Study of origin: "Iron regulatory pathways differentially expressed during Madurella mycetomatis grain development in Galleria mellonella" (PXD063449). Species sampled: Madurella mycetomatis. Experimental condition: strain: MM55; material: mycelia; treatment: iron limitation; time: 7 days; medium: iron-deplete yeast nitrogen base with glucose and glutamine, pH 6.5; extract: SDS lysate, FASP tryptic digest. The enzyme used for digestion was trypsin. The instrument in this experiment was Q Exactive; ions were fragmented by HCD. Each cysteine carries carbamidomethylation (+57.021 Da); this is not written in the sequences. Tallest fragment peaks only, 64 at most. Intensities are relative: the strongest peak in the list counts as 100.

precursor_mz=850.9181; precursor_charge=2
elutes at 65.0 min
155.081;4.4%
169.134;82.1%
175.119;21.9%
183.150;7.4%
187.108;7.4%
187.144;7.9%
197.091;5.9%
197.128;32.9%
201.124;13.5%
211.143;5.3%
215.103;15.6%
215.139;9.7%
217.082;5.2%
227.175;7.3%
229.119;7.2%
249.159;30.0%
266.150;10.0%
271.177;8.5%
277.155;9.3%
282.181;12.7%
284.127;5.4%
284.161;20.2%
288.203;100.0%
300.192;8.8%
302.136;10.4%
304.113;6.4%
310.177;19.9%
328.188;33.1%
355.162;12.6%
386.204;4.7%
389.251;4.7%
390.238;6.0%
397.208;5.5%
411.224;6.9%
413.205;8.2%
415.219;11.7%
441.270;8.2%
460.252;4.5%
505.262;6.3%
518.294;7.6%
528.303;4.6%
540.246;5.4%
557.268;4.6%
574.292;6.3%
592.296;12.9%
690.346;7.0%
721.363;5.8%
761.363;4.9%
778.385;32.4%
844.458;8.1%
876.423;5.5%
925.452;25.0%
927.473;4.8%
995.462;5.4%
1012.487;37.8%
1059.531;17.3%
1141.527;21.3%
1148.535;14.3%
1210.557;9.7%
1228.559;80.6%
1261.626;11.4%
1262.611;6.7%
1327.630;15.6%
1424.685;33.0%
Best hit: YLPVSESFGFNGDLR (confidence 0.99)
Modifications: none
Formula: C78H113N19O24
Calculated mass: 1699.8206 Da
Matched intensity: 68%
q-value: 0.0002
Protein match: Elongation factor 2 (MMYC01_204380, A0A175W8E2)
Position in protein: 772-786
Species: Madurella mycetomatis
Specificity: one end was not made by the enzyme
Annotated peaks: 169.134 [int. PV-CO], 175.119 [y1], 183.150 [int. LP-CO], 187.108 [int. VS], 197.128 [int. PV], 201.124 [int. DL-CO], 211.143 [int. LP], 217.082 [int. SE], 229.119 [int. DL], 249.159 [a2], 266.150 [int. PVS-H2O], 271.177 [y2-NH3], 277.155 [b2], 284.161 [int. PVS], 288.203 [y2], 304.113 [int. SES], 386.204 [y3-NH3], 413.205 [int. PVSE], 460.252 [y4], 557.268 [y5-NH3], 574.292 [y5], 721.363 [y6], 761.363 [y7-NH3], 778.385 [y7], 925.452 [y8], 995.462 [y9-NH3], 1012.487 [y9], 1141.527 [y10], 1210.557 [y11-H2O], 1228.559 [y11], 1327.630 [y12], 1424.685 [y13]